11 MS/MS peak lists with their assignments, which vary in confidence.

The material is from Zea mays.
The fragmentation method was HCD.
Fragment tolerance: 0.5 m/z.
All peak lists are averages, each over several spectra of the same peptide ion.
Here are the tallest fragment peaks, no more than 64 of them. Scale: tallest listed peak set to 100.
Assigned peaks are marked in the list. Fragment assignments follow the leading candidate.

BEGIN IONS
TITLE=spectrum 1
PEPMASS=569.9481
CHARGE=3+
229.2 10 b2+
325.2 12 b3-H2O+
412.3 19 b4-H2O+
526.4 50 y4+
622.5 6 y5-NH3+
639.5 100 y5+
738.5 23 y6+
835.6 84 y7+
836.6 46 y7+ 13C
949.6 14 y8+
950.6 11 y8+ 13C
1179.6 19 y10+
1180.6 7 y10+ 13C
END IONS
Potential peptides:
1. EVNSVN(+0.98)DNPVIDVHR	possible, 55%
2. EVNSVNDN(+0.98)PVIDVHR	possible, 40%
The peaks do not settle the modification site.

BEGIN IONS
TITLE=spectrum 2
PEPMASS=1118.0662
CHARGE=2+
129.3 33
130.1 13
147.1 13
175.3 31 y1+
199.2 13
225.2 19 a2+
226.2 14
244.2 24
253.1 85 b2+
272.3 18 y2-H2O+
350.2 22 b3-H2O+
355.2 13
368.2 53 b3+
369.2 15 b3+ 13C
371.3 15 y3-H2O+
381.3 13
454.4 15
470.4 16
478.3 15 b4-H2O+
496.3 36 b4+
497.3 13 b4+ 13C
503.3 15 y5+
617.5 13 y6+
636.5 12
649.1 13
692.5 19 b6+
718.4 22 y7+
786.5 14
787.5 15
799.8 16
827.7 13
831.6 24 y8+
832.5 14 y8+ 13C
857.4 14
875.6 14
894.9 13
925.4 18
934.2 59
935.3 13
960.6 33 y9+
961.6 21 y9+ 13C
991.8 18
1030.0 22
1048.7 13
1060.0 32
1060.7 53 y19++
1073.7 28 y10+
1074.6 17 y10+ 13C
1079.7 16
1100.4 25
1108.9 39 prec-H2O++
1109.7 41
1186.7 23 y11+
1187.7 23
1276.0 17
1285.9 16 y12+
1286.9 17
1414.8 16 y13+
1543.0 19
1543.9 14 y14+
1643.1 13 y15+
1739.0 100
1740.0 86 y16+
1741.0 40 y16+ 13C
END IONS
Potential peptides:
1. DHDKPVQ(+0.98)EVLIELTNGGVDR	probable, 85%
2. DHDKPVQEVLIELTN(+0.98)GGVDR	unlikely, 15%
The peaks do not settle the modification site.

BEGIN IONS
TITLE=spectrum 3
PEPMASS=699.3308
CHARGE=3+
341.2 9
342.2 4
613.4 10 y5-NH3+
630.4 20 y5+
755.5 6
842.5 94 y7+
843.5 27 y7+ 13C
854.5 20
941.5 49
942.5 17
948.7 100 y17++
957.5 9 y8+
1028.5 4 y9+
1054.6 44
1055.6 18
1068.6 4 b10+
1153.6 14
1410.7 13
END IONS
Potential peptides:
1. AELSAVRPDEADPDQEPEK	probable, 90%

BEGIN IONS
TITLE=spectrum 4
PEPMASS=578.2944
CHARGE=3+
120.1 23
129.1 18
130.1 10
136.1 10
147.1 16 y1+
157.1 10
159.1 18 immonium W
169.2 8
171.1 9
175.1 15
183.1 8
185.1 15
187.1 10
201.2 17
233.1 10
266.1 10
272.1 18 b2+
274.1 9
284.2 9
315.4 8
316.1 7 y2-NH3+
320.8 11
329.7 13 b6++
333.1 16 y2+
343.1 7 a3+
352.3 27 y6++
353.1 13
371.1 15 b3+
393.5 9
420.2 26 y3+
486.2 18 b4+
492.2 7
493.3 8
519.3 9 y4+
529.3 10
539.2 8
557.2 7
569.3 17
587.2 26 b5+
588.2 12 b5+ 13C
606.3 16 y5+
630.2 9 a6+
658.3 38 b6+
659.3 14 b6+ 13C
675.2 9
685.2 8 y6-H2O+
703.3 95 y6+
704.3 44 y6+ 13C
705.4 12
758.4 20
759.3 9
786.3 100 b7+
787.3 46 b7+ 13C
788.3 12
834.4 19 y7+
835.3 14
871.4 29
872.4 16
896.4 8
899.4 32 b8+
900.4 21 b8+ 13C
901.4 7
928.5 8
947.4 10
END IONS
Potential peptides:
1. DRVDTAQIMPSVSWK	confident, 99%

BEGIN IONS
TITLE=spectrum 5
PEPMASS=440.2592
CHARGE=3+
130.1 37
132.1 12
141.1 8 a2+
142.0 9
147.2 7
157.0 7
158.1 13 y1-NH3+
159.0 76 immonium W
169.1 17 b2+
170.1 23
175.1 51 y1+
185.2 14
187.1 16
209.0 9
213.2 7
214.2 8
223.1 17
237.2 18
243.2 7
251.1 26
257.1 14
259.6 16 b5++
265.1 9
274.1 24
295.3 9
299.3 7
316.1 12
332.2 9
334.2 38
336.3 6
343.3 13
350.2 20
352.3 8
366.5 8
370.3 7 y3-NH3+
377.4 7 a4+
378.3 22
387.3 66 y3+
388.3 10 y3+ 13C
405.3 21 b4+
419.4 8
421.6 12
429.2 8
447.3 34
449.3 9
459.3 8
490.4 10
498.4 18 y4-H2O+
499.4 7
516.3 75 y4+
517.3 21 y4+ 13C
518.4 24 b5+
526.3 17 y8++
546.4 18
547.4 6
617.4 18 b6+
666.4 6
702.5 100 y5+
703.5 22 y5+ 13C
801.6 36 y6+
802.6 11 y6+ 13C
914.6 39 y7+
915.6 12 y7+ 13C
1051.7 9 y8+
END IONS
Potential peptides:
1. APVHLVWELVR	confident, 99%

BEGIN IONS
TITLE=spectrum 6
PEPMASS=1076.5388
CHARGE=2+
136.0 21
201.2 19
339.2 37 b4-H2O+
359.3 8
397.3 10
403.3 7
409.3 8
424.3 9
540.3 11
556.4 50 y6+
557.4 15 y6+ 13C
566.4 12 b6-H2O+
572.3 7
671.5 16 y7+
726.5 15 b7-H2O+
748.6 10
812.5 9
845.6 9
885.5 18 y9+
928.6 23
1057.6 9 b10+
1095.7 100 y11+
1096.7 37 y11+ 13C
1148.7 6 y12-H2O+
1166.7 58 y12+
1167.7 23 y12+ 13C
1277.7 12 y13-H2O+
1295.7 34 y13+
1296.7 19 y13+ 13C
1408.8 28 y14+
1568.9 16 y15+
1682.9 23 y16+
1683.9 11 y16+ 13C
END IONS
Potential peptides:
1. EGVALNC(+57.02)LEAPLDVDIPGGGR	probable, 90%

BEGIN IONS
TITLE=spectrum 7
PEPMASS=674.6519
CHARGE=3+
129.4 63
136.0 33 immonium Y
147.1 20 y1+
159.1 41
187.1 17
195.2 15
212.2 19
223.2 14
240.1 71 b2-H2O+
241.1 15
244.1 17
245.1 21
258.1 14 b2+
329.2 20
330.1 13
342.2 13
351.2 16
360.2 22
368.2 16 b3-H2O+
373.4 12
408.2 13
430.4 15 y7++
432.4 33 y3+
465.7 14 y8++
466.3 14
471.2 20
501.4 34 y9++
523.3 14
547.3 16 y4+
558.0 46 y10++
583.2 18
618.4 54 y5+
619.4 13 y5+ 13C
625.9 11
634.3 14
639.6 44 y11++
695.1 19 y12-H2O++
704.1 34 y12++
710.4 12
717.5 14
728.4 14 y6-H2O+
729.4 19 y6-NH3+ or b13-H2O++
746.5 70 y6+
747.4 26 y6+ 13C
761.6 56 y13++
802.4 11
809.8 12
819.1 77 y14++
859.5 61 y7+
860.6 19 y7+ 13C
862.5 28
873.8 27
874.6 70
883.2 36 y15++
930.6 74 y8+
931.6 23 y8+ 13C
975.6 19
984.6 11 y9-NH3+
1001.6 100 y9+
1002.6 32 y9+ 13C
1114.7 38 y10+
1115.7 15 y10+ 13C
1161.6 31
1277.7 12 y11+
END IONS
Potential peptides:
1. EQQDDEYLAALQADREK	confident, 99%

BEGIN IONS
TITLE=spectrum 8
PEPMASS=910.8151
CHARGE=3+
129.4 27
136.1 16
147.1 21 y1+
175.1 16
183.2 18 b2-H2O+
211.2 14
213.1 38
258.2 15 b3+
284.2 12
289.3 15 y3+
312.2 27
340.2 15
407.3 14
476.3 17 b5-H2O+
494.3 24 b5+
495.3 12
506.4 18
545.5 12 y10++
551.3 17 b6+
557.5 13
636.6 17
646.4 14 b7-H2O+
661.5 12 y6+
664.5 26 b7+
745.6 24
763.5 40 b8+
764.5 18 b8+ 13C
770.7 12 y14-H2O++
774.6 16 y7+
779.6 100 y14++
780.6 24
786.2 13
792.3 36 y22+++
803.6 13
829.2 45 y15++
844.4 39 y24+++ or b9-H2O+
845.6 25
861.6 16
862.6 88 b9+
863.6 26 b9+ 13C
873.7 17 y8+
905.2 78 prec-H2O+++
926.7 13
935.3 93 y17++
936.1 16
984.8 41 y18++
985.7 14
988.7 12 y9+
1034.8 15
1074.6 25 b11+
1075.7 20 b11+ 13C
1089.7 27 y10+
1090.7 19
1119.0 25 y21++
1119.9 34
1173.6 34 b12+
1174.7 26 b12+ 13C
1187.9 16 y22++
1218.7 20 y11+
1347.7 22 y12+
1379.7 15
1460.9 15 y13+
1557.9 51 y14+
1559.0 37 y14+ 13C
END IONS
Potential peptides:
1. EAGVHGLVVPDVPLEETDVLRSEAAK	confident, 99%

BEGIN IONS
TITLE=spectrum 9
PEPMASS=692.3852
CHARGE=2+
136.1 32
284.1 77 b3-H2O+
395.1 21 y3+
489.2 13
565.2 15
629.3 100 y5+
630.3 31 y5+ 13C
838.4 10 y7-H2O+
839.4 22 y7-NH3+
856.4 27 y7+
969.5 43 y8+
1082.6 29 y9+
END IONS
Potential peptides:
1. DSVLLQVPHFTK	probable, 90%

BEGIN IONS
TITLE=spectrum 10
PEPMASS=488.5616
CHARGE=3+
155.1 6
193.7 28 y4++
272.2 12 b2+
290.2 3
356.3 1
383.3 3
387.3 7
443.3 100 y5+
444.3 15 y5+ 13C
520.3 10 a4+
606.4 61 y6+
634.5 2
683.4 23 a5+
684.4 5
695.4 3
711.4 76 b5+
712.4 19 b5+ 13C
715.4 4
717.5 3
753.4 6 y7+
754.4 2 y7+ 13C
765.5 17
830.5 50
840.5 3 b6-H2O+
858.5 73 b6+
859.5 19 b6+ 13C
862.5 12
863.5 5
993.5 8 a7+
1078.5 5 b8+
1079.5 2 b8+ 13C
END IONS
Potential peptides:
1. DRFEYFYGPGGR	probable, 90%

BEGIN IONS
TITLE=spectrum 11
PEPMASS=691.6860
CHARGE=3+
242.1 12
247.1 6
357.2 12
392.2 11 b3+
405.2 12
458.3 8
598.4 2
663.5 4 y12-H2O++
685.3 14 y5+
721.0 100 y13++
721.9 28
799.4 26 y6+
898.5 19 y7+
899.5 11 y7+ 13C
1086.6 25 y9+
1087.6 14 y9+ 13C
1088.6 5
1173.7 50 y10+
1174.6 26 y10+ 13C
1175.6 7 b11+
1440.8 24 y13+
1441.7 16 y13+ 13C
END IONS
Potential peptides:
1. DIYQIPGISSTVNMEHIR	probable, 90%